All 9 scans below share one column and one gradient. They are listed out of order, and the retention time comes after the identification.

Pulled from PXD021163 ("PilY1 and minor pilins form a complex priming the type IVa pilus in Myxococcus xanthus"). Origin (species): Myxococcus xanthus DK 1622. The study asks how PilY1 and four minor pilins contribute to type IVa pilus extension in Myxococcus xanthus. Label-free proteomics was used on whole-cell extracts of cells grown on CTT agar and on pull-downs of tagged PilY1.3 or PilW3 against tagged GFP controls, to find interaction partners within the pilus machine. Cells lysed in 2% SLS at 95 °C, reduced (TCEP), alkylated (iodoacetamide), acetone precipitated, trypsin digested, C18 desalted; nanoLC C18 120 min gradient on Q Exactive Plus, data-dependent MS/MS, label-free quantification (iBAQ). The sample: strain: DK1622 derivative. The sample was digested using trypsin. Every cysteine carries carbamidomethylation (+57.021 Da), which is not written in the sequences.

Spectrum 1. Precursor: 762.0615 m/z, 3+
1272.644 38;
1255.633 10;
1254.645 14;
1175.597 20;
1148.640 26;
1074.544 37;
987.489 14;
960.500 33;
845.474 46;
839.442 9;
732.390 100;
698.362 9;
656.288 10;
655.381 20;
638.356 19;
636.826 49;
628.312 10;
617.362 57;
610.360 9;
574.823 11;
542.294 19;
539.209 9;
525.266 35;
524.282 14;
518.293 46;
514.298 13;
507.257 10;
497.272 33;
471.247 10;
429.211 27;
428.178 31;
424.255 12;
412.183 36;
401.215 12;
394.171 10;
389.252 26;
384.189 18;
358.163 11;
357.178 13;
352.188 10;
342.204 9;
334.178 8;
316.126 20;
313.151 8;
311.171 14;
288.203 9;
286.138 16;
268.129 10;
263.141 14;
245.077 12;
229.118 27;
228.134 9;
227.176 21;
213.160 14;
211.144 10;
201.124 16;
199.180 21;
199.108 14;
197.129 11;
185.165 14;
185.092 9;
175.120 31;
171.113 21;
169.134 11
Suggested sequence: SGGNLLLLDEPTNDLDVETLR
Posterior probability: 99%
Peaks accounted for:
1272.644 38 <y11>;
1255.633 10 <?>;
1254.645 14 <y11-H2O>;
1175.597 20 <y10>;
1148.640 26 <?>;
1074.544 37 <y9>;
987.489 14 <?>;
960.500 33 <y8>;
845.474 46 <y7>;
839.442 9 <?>;
732.390 100 <y6>;
698.362 9 <?>;
656.288 10 <int(PTNDLD)>;
655.381 20 <b7>;
638.356 19 <b7-NH3>;
636.826 49 <y11++>;
628.312 10 <y11-NH3++>;
617.362 57 <y5>;
610.360 9 <?>;
574.823 11 <?>;
542.294 19 <b6>;
539.209 9 <?>;
525.266 35 <b6-NH3>;
524.282 14 <b6-H2O>;
518.293 46 <y4>;
514.298 13 <a6>;
507.257 10 <?>;
497.272 33 <?>;
471.247 10 <int(LLDE)>;
429.211 27 <b5>;
428.178 31 <int(PTND)>;
424.255 12 <?>;
412.183 36 <b5-NH3>;
401.215 12 <a5>;
394.171 10 <?>;
389.252 26 <y3>;
384.189 18 <?>;
358.163 11 <int(LDE)>;
357.178 13 <?>;
352.188 10 <?>;
342.204 9 <int(LLD)>;
334.178 8 <?>;
316.126 20 <b4>;
313.151 8 <int(PTN)>;
311.171 14 <?>;
288.203 9 <y2>;
286.138 16 <?>;
268.129 10 <?>;
263.141 14 <?>;
245.077 12 <int(DE)>;
229.118 27 <int(LD)>;
228.134 9 <int(NL)>;
227.176 21 <int(LL)>;
213.160 14 <?>;
211.144 10 <?>;
201.124 16 <int(LD-CO)>;
199.180 21 <int(LL-CO)>;
199.108 14 <int(PT)>;
197.129 11 <?>;
185.165 14 <?>;
185.092 9 <?>;
175.120 31 <y1>;
171.113 21 <int(PT-CO)>;
169.134 11 <?>
RT (min): 90.8

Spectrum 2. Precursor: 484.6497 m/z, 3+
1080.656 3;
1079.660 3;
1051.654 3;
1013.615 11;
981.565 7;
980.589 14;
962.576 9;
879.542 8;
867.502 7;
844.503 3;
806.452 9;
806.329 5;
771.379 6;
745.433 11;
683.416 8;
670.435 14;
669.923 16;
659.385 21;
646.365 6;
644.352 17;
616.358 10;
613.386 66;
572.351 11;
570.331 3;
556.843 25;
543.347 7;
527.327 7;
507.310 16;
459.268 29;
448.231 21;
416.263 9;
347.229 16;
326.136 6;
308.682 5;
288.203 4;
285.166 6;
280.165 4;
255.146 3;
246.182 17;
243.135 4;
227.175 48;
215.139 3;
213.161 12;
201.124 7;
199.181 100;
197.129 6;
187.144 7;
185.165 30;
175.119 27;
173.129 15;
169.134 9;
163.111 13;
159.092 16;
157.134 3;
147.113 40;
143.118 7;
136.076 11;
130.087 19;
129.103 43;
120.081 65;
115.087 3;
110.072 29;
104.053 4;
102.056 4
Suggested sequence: LLLVSNRLPVTVK
Posterior probability: 99%
Peaks accounted for:
1080.656 3 <?>;
1079.660 3 <?>;
1051.654 3 <?>;
1013.615 11 <y9>;
981.565 7 <?>;
980.589 14 <?>;
962.576 9 <?>;
879.542 8 <?>;
867.502 7 <?>;
844.503 3 <?>;
806.452 9 <?>;
806.329 5 <?>;
771.379 6 <?>;
745.433 11 <?>;
683.416 8 <?>;
670.435 14 <?>;
669.923 16 <y12++>;
659.385 21 <?>;
646.365 6 <?>;
644.352 17 <?>;
616.358 10 <?>;
613.386 66 <y11++>;
572.351 11 <?>;
570.331 3 <?>;
556.843 25 <y10++>;
543.347 7 <y5>;
527.327 7 <?>;
507.310 16 <y9++>;
459.268 29 <?>;
448.231 21 <?>;
416.263 9 <?>;
347.229 16 <y3>;
326.136 6 <?>;
308.682 5 <?>;
288.203 4 <?>;
285.166 6 <?>;
280.165 4 <?>;
255.146 3 <?>;
246.182 17 <y2>;
243.135 4 <?>;
227.175 48 <b2>;
215.139 3 <y4-NH3++>;
213.161 12 <?>;
201.124 7 <?>;
199.181 100 <a2>;
197.129 6 <?>;
187.144 7 <?>;
185.165 30 <?>;
175.119 27 <?>;
173.129 15 <?>;
169.134 9 <?>;
163.111 13 <?>;
159.092 16 <?>;
157.134 3 <?>;
147.113 40 <y1>;
143.118 7 <?>;
136.076 11 <?>;
130.087 19 <y1-NH3>;
129.103 43 <y1-H2O>;
120.081 65 <?>;
115.087 3 <?>;
110.072 29 <?>;
104.053 4 <?>;
102.056 4 <?>
Probably mixed in: QRYPVFSLGNLR (3+, m/z 483.94): 175.119 y1 | 285.166 b2 | 288.203 y2 | 448.231 b3 | 459.268 y4 | 572.351 y5 | 644.352 b5 | 659.385 y6 | 806.452 y7
RT (min): 65.3

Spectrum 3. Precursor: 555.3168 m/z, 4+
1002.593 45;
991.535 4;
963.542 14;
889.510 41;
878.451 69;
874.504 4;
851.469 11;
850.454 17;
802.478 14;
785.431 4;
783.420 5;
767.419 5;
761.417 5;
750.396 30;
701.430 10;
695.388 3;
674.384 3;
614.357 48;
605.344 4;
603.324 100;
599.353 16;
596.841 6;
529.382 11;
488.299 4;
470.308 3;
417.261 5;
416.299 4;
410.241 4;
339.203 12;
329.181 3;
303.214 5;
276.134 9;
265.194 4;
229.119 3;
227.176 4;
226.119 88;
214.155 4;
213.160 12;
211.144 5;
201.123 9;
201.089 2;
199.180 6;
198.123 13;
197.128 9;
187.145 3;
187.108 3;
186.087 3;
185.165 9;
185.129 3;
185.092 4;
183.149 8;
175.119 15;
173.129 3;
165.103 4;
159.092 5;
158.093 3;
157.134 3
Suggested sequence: RLFADFQIPQISTGDILRK
Posterior probability: 99%
Peaks accounted for:
1002.593 45 <y9>;
991.535 4 <b8>;
963.542 14 <a8>;
889.510 41 <y8>;
878.451 69 <b7>;
874.504 4 <?>;
851.469 11 <?>;
850.454 17 <a7>;
802.478 14 <y7>;
785.431 4 <?>;
783.420 5 <?>;
767.419 5 <?>;
761.417 5 <?>;
750.396 30 <b6>;
701.430 10 <y6>;
695.388 3 <?>;
674.384 3 <?>;
614.357 48 <y11++>;
605.344 4 <?>;
603.324 100 <b5>;
599.353 16 <?>;
596.841 6 <?>;
529.382 11 <y4>;
488.299 4 <b4>;
470.308 3 <?>;
417.261 5 <b3>;
416.299 4 <y3>;
410.241 4 <?>;
339.203 12 <int(QIP)>;
329.181 3 <int(QIS)>;
303.214 5 <y2>;
276.134 9 <int(FQ)>;
265.194 4 <y4++>;
229.119 3 <int(DI)>;
227.176 4 <int(IL)>;
226.119 88 <int(PQ)>;
214.155 4 <?>;
213.160 12 <?>;
211.144 5 <int(IP)>;
201.123 9 <int(IS)>;
201.089 2 <?>;
199.180 6 <int(IL-CO)>;
198.123 13 <int(PQ-CO)>;
197.128 9 <?>;
187.145 3 <?>;
187.108 3 <?>;
186.087 3 <?>;
185.165 9 <?>;
185.129 3 <?>;
185.092 4 <?>;
183.149 8 <int(IP-CO)>;
175.119 15 <?>;
173.129 3 <int(IS-CO)>;
165.103 4 <?>;
159.092 5 <?>;
158.093 3 <?>;
157.134 3 <?>
RT (min): 88.2

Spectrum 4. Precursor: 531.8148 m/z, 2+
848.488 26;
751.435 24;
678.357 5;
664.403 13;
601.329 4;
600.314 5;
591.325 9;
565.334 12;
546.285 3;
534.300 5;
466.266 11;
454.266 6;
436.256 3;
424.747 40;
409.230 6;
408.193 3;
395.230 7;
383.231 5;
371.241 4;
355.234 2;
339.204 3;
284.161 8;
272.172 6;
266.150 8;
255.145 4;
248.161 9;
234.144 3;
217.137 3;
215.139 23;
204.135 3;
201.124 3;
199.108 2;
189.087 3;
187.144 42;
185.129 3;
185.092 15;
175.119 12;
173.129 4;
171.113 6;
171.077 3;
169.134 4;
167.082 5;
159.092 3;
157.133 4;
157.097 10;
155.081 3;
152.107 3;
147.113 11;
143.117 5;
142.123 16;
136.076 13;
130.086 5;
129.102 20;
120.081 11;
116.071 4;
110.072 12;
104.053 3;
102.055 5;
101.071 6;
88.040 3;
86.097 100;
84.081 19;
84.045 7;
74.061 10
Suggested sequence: ITPSVVAFTK
Posterior probability: 99%
Peaks accounted for:
848.488 26 <y8>;
751.435 24 <y7>;
678.357 5 <?>;
664.403 13 <y6>;
601.329 4 <?>;
600.314 5 <?>;
591.325 9 <?>;
565.334 12 <y5>;
546.285 3 <?>;
534.300 5 <?>;
466.266 11 <y4>;
454.266 6 <int(PSVVA)>;
436.256 3 <?>;
424.747 40 <y8++>;
409.230 6 <?>;
408.193 3 <?>;
395.230 7 <y3>;
383.231 5 <int(PSVV)>;
371.241 4 <?>;
355.234 2 <?>;
339.204 3 <?>;
284.161 8 <int(PSV)>;
272.172 6 <?>;
266.150 8 <int(PSV-H2O)>;
255.145 4 <?>;
248.161 9 <y2>;
234.144 3 <?>;
217.137 3 <?>;
215.139 23 <b2>;
204.135 3 <?>;
201.124 3 <?>;
199.108 2 <int(TP)>;
189.087 3 <?>;
187.144 42 <a2>;
185.129 3 <?>;
185.092 15 <int(PS)>;
175.119 12 <?>;
173.129 4 <?>;
171.113 6 <int(VA)>;
171.077 3 <?>;
169.134 4 <?>;
167.082 5 <int(PS-H2O)>;
159.092 3 <?>;
157.133 4 <?>;
157.097 10 <int(PS-CO)>;
155.081 3 <?>;
152.107 3 <?>;
147.113 11 <y1>;
143.117 5 <int(VA-CO)>;
142.123 16 <?>;
136.076 13 <?>;
130.086 5 <y1-NH3>;
129.102 20 <y1-H2O>;
120.081 11 <imm F>;
116.071 4 <?>;
110.072 12 <?>;
104.053 3 <?>;
102.055 5 <?>;
101.071 6 <?>;
88.040 3 <?>;
86.097 100 <imm L/I>;
84.081 19 <imm K-NH3>;
84.045 7 <?>;
74.061 10 <imm T>
RT (min): 52.5

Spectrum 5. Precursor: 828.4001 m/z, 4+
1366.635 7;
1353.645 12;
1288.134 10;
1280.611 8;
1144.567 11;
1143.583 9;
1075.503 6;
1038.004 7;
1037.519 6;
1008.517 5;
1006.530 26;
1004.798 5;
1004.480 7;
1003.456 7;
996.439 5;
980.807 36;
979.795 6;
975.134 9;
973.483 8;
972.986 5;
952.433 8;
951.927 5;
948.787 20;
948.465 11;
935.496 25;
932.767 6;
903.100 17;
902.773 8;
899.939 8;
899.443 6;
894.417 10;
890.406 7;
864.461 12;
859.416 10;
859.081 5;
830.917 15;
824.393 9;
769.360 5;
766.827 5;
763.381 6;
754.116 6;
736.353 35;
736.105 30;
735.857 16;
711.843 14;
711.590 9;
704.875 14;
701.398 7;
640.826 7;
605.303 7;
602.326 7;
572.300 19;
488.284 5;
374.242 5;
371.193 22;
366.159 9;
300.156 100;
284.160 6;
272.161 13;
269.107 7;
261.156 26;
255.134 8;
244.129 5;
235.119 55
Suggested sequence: DALAPHMSAETLEFHHDKHHAAYVNNLNK
Posterior probability: 99%
Peaks accounted for:
1366.635 7 <b13>;
1353.645 12 <y23++>;
1288.134 10 <y22++>;
1280.611 8 <?>;
1144.567 11 <y19++>;
1143.583 9 <y10>;
1075.503 6 <b19-H2O++>;
1038.004 7 <?>;
1037.519 6 <y17++>;
1008.517 5 <?>;
1006.530 26 <y9>;
1004.798 5 <?>;
1004.480 7 <y26+++>;
1003.456 7 <?>;
996.439 5 <?>;
980.807 36 <y25+++>;
979.795 6 <b26+++>;
975.134 9 <?>;
973.483 8 <y16++ isotope>;
972.986 5 <y16++>;
952.433 8 <b17++ isotope>;
951.927 5 <b17++>;
948.787 20 <?>;
948.465 11 <y24+++>;
935.496 25 <y8>;
932.767 6 <?>;
903.100 17 <y23+++ isotope>;
902.773 8 <y23+++>;
899.939 8 <y15++ isotope>;
899.443 6 <y15++>;
894.417 10 <b9>;
890.406 7 <?>;
864.461 12 <y7>;
859.416 10 <y22+++ isotope>;
859.081 5 <y22+++>;
830.917 15 <y14++>;
824.393 9 <?>;
769.360 5 <?>;
766.827 5 <?>;
763.381 6 <y19+++>;
754.116 6 <?>;
736.353 35 <b7>;
736.105 30 <?>;
735.857 16 <?>;
711.843 14 <?>;
711.590 9 <?>;
704.875 14 <y12++>;
701.398 7 <y6>;
640.826 7 <y11++>;
605.303 7 <b6>;
602.326 7 <y5>;
572.300 19 <y10++>;
488.284 5 <y4>;
374.242 5 <y3>;
371.193 22 <b4>;
366.159 9 <int(PHM)>;
300.156 100 <b3>;
284.160 6 <?>;
272.161 13 <a3>;
269.107 7 <int(HM)>;
261.156 26 <y2>;
255.134 8 <?>;
244.129 5 <y2-NH3>;
235.119 55 <int(PH)>
RT (min): 40.2

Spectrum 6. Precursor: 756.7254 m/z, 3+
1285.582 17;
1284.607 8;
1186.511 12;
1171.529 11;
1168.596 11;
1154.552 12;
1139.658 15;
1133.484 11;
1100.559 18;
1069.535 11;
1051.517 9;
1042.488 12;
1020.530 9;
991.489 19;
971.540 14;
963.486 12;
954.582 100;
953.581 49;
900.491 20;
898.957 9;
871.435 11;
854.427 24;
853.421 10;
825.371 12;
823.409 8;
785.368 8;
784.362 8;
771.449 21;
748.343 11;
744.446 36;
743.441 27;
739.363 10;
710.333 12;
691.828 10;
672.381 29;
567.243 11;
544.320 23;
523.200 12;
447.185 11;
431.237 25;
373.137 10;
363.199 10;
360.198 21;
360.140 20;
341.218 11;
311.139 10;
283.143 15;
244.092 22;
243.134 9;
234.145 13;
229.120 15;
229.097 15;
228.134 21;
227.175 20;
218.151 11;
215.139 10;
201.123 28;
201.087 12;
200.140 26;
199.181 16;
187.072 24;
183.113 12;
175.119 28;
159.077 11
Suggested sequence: EVLDSRGNPTVEAEVQLAGGAR
Posterior probability: 99%
Peaks accounted for:
1285.582 17 <?>;
1284.607 8 <?>;
1186.511 12 <?>;
1171.529 11 <?>;
1168.596 11 <b11>;
1154.552 12 <?>;
1139.658 15 <?>;
1133.484 11 <?>;
1100.559 18 <y11>;
1069.535 11 <b10>;
1051.517 9 <b10-H2O>;
1042.488 12 <?>;
1020.530 9 <y20++>;
991.489 19 <?>;
971.540 14 <y10>;
963.486 12 <?>;
954.582 100 <?>;
953.581 49 <?>;
900.491 20 <y9>;
898.957 9 <?>;
871.435 11 <b8>;
854.427 24 <b16-NH3++>;
853.421 10 <b8-H2O>;
825.371 12 <?>;
823.409 8 <?>;
785.368 8 <?>;
784.362 8 <?>;
771.449 21 <y8>;
748.343 11 <?>;
744.446 36 <?>;
743.441 27 <?>;
739.363 10 <b7-H2O>;
710.333 12 <?>;
691.828 10 <?>;
672.381 29 <y7>;
567.243 11 <?>;
544.320 23 <y6>;
523.200 12 <?>;
447.185 11 <?>;
431.237 25 <y5>;
373.137 10 <?>;
363.199 10 <?>;
360.198 21 <y4>;
360.140 20 <?>;
341.218 11 <int(VQL)>;
311.139 10 <?>;
283.143 15 <?>;
244.092 22 <?>;
243.134 9 <?>;
234.145 13 <?>;
229.120 15 <b2>;
229.097 15 <?>;
228.134 21 <?>;
227.175 20 <?>;
218.151 11 <?>;
215.139 10 <?>;
201.123 28 <a2>;
201.087 12 <?>;
200.140 26 <?>;
199.181 16 <?>;
187.072 24 <?>;
183.113 12 <?>;
175.119 28 <y1>;
159.077 11 <?>
RT (min): 55.0

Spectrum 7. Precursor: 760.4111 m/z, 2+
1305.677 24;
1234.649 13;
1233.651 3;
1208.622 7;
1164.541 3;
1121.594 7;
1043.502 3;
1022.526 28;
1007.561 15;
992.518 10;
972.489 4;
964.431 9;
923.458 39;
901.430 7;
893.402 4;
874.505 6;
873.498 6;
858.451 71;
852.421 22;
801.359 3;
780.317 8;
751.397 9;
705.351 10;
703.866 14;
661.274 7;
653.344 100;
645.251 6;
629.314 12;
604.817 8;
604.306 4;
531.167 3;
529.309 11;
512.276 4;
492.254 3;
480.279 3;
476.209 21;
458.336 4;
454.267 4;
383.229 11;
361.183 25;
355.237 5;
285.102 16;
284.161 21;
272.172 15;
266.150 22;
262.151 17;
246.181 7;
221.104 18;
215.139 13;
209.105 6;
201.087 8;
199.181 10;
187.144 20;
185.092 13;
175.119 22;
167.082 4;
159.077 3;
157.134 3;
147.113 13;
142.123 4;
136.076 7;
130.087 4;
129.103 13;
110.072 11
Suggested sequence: ITPSVVAFTKDGER
Posterior probability: 99%
Peaks accounted for:
1305.677 24 <y12>;
1234.649 13 <?>;
1233.651 3 <?>;
1208.622 7 <y11>;
1164.541 3 <?>;
1121.594 7 <y10>;
1043.502 3 <?>;
1022.526 28 <y9>;
1007.561 15 <?>;
992.518 10 <?>;
972.489 4 <?>;
964.431 9 <?>;
923.458 39 <y8>;
901.430 7 <?>;
893.402 4 <?>;
874.505 6 <?>;
873.498 6 <?>;
858.451 71 <?>;
852.421 22 <y7>;
801.359 3 <?>;
780.317 8 <?>;
751.397 9 <prec-H2O++>;
705.351 10 <y6>;
703.866 14 <y13++>;
661.274 7 <?>;
653.344 100 <y12++>;
645.251 6 <?>;
629.314 12 <?>;
604.817 8 <y11++>;
604.306 4 <y5>;
531.167 3 <?>;
529.309 11 <?>;
512.276 4 <?>;
492.254 3 <?>;
480.279 3 <b5-H2O>;
476.209 21 <y4>;
458.336 4 <?>;
454.267 4 <int(PSVVA)>;
383.229 11 <int(PSVV)>;
361.183 25 <y3>;
355.237 5 <?>;
285.102 16 <?>;
284.161 21 <int(PSV)>;
272.172 15 <?>;
266.150 22 <int(PSV-H2O)>;
262.151 17 <?>;
246.181 7 <?>;
221.104 18 <?>;
215.139 13 <b2>;
209.105 6 <?>;
201.087 8 <?>;
199.181 10 <?>;
187.144 20 <a2>;
185.092 13 <int(PS)>;
175.119 22 <y1>;
167.082 4 <int(PS-H2O)>;
159.077 3 <?>;
157.134 3 <?>;
147.113 13 <?>;
142.123 4 <?>;
136.076 7 <?>;
130.087 4 <?>;
129.103 13 <?>;
110.072 11 <?>
RT (min): 44.4

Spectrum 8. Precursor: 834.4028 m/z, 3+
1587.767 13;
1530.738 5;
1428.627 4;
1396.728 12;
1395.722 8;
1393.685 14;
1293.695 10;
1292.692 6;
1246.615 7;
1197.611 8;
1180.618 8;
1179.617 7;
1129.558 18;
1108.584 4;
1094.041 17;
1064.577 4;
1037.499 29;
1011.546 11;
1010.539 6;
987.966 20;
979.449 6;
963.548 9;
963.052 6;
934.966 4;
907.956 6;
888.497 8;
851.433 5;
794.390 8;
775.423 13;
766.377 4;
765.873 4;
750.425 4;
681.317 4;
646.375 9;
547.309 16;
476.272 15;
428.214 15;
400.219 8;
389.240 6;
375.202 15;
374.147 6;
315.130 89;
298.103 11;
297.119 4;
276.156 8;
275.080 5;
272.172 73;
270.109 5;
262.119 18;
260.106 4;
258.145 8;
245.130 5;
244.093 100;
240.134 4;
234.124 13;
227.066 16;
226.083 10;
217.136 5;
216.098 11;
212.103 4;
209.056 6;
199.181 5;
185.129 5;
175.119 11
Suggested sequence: DQAIVCNIGHFDNEIEVASLEK
Posterior probability: 99%
Peaks accounted for:
1587.767 13 <y14>;
1530.738 5 <y13>;
1428.627 4 <?>;
1396.728 12 <?>;
1395.722 8 <?>;
1393.685 14 <y12>;
1293.695 10 <?>;
1292.692 6 <?>;
1246.615 7 <y11>;
1197.611 8 <?>;
1180.618 8 <?>;
1179.617 7 <?>;
1129.558 18 <y20++>;
1108.584 4 <?>;
1094.041 17 <y19++>;
1064.577 4 <?>;
1037.499 29 <y18++>;
1011.546 11 <?>;
1010.539 6 <?>;
987.966 20 <y17++>;
979.449 6 <y17-NH3++>;
963.548 9 <?>;
963.052 6 <?>;
934.966 4 <?>;
907.956 6 <y16++>;
888.497 8 <y8>;
851.433 5 <?>;
794.390 8 <y14++>;
775.423 13 <y7>;
766.377 4 <y13++ isotope>;
765.873 4 <y13++>;
750.425 4 <?>;
681.317 4 <?>;
646.375 9 <y6>;
547.309 16 <y5>;
476.272 15 <y4>;
428.214 15 <b4>;
400.219 8 <a4>;
389.240 6 <y3>;
375.202 15 <?>;
374.147 6 <int(VCN)>;
315.130 89 <b3>;
298.103 11 <b3-NH3>;
297.119 4 <b3-H2O>;
276.156 8 <y2>;
275.080 5 <int(CN)>;
272.172 73 <?>;
270.109 5 <?>;
262.119 18 <?>;
260.106 4 <int(VC)>;
258.145 8 <y2-H2O>;
245.130 5 <?>;
244.093 100 <b2>;
240.134 4 <?>;
234.124 13 <?>;
227.066 16 <b2-NH3>;
226.083 10 <b2-H2O>;
217.136 5 <?>;
216.098 11 <a2>;
212.103 4 <?>;
209.056 6 <?>;
199.181 5 <?>;
185.129 5 <int(AI)>;
175.119 11 <?>
RT (min): 79.9

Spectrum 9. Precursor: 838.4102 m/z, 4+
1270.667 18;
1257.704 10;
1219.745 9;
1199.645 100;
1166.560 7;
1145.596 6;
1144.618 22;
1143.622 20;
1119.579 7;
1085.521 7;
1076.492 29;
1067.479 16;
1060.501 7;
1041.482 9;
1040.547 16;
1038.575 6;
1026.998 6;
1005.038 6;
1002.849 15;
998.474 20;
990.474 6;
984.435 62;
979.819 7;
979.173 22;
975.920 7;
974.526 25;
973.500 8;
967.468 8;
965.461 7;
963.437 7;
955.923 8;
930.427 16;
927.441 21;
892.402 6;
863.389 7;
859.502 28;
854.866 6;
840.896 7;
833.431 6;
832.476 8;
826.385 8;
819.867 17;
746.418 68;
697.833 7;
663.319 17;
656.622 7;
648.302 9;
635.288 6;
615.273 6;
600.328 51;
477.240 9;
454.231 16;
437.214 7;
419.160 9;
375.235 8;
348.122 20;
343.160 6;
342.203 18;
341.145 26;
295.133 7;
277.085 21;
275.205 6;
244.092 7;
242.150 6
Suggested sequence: VREDDSEVHVEVEDSGQGIAPQDIPVIFDR
Posterior probability: 99%
Peaks accounted for:
1270.667 18 <y11>;
1257.704 10 <?>;
1219.745 9 <?>;
1199.645 100 <y10>;
1166.560 7 <b10>;
1145.596 6 <?>;
1144.618 22 <?>;
1143.622 20 <?>;
1119.579 7 <?>;
1085.521 7 <?>;
1076.492 29 <b20++>;
1067.479 16 <b9>;
1060.501 7 <?>;
1041.482 9 <?>;
1040.547 16 <?>;
1038.575 6 <?>;
1026.998 6 <?>;
1005.038 6 <?>;
1002.849 15 <?>;
998.474 20 <?>;
990.474 6 <?>;
984.435 62 <b18++>;
979.819 7 <?>;
979.173 22 <?>;
975.920 7 <b18-NH3++>;
974.526 25 <y8>;
973.500 8 <?>;
967.468 8 <?>;
965.461 7 <?>;
963.437 7 <?>;
955.923 8 <b17++>;
930.427 16 <b8>;
927.441 21 <?>;
892.402 6 <?>;
863.389 7 <b15++>;
859.502 28 <y7>;
854.866 6 <b15-NH3++>;
840.896 7 <?>;
833.431 6 <?>;
832.476 8 <?>;
826.385 8 <?>;
819.867 17 <b14++>;
746.418 68 <y6>;
697.833 7 <b12++>;
663.319 17 <?>;
656.622 7 <b18+++>;
648.302 9 <b11++>;
635.288 6 <?>;
615.273 6 <b5>;
600.328 51 <y10++>;
477.240 9 <?>;
454.231 16 <int(PQDI)>;
437.214 7 <y3>;
419.160 9 <?>;
375.235 8 <?>;
348.122 20 <?>;
343.160 6 <?>;
342.203 18 <?>;
341.145 26 <int(PQD)>;
295.133 7 <?>;
277.085 21 <?>;
275.205 6 <?>;
244.092 7 <int(QD)>;
242.150 6 <int(GIA)>
RT (min): 80.2